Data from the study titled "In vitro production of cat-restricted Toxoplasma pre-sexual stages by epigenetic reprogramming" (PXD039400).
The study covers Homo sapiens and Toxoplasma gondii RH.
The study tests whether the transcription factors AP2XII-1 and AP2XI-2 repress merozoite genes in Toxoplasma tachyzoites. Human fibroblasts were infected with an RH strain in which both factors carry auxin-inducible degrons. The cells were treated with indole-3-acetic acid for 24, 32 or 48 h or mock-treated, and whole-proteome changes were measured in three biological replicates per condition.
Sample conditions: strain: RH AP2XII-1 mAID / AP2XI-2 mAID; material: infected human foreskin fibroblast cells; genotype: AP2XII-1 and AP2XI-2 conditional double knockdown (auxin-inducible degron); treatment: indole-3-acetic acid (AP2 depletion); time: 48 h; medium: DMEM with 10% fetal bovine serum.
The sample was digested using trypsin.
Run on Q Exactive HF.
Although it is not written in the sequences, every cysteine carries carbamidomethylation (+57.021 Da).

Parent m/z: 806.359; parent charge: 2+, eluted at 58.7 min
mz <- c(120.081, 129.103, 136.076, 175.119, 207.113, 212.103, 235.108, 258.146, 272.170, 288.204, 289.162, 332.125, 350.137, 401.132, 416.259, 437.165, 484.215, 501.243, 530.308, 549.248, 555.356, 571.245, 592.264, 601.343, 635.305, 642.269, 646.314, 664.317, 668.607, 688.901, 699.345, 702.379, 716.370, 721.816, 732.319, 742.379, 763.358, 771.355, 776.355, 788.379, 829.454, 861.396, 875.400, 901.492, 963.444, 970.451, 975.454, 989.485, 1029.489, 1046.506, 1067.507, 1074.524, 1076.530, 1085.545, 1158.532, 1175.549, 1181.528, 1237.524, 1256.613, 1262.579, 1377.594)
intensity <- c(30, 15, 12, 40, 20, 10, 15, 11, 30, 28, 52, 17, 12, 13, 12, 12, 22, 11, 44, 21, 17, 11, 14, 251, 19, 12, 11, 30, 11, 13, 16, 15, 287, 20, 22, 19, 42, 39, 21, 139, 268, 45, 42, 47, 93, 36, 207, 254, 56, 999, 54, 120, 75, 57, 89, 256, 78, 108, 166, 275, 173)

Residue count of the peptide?
Residues: 14.

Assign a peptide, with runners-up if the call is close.
* FSDSEGCLDANQIR | 99%

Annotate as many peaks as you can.
imm(F) 120.081
y1 175.119
a2 207.113
b2 235.108
y2 288.204
b3-H2O 332.125
b3 350.137
y3 416.259
b4 437.165
y4 530.308
y5 601.343
y6-NH3 699.345
y6 716.370
y7 829.454
y8 989.485
y9-NH3 1029.489
y9 1046.506
y10-NH3 1158.532
y10 1175.549
y11 1262.579